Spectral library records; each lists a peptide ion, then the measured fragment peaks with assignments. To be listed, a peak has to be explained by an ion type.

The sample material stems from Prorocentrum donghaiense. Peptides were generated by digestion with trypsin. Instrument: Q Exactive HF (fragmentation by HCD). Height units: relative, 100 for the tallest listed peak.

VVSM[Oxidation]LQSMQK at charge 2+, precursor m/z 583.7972
(104.0529 12) immonium M
(129.1020 82) y1-H2O
(130.0861 28) y1-NH3
(147.1124 74) y1
(171.1486 100) a2
(199.1429 25) b2
(258.1443 11) y2-NH3
(406.2093 7) y3
(493.2431 15) y4
(621.3012 9) y5
(734.3816 21) y6
(904.4537 31) y8-CH4SO
(968.4479 23) y8
Est. probability: 0.99

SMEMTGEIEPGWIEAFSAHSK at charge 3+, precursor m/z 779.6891
(102.0552 33) immonium E
(104.0531 15) immonium M
(110.0715 20) immonium H
(120.0807 60) immonium F
(129.1022 33) y1-H2O
(130.0861 13) y1-NH3
(147.1119 18) y1
(155.0808 15) int PG
(159.0761 19) int TG
(159.0912 79) immonium W
(187.0706 23) int GE
(191.0845 100) a2
(215.1390 24) int EI-CO
(219.0793 86) b2
(233.0950 24) int MT
(243.1330 31) int EI
(261.0900 23) int ME
(288.1177 44) int TGE
(300.1543 22) int GEI
(341.1603 27) int PGW
(348.1204 62) b3
(371.2025 16) y3
(401.2020 14) int TGEI
(529.2733 20) y5
(676.3423 21) y6
(747.3757 29) y7
(876.4199 48) y8
(989.5043 33) y9
(1329.6552 56) y12
Est. probability: 0.99